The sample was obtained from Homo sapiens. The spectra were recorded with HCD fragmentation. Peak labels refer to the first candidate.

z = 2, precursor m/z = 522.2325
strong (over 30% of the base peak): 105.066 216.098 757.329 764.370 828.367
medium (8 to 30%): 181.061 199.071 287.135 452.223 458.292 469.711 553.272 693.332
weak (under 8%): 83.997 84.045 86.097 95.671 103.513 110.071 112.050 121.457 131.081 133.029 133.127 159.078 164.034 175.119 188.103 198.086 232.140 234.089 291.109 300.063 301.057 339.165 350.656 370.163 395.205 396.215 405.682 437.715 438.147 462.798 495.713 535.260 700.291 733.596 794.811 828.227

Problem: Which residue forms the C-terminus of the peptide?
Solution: Arginine (R).

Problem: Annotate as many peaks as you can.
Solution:
175.119  y(1)
232.140  y(2)
395.205  y(3)
452.223  y(4)
553.272  y(5)
350.656  y(6)(2+)
757.329  y(7)
828.367  y(8)
216.098  b(2)
287.135  b(3)
535.260  y(5)-H2O
693.332  y(7)-CH4SO
370.163  y(7)-H2O(2+)
764.370  y(8)-CH4SO
405.682  y(8)-H2O(2+)
469.711  y(9)-H2O(2+)
198.086  b(2)-H2O
199.071  b(2)-NH3
188.103  a(2)
131.081  internal TG-CO
159.078  internal TG
84.045  imm Q-NH3

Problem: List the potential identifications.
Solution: SQAGM(ox)TGYGR (secure, 99%)